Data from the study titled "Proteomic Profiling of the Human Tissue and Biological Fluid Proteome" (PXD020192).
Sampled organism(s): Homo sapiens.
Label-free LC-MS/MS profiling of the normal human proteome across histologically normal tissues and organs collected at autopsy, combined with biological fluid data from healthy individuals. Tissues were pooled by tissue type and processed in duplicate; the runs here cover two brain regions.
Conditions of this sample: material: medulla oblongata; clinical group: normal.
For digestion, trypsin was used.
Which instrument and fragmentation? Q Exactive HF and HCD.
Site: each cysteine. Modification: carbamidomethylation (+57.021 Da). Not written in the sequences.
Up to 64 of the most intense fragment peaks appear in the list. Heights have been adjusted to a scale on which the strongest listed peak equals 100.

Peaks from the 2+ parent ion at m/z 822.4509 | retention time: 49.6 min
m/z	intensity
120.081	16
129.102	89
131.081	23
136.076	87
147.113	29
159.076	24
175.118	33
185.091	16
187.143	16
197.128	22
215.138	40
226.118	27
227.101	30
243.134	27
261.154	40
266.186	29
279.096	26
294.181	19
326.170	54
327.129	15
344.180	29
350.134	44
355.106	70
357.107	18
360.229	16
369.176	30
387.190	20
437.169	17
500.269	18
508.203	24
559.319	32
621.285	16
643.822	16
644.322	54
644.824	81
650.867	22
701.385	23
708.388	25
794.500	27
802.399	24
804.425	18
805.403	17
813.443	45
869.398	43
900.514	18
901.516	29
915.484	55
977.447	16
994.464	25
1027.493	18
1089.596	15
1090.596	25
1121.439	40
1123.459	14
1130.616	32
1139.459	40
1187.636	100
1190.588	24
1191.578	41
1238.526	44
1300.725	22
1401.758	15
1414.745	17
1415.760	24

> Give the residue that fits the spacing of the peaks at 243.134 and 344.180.
That is a gap of 101.046, so it matches threonine (T) (residue mass 101.048).

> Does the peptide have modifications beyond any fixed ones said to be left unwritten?
Modifications to report: none.

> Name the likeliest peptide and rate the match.
ELTIGSKLQDAEIAR - confident

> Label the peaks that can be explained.
y1 = 175.118, a2 = 215.138, b2 = 243.134, b3-H2O = 326.170, b3 = 344.180, y5 = 559.319, y12^2+ = 650.867, y13^2+ = 701.385, y7 = 802.399, precursor-H2O^2+ = 813.443, y8 = 915.484, y10 = 1130.616, y11 = 1187.636, y12 = 1300.725, y13 = 1401.758

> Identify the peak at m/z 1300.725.
The annotation at m/z 1300.725 is y12, which stands for the last 12 residues (IGSKLQDAEIAR), charge 1+.

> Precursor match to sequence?
The error is -1.1 ppm relative to the theoretical m/z of 822.4518.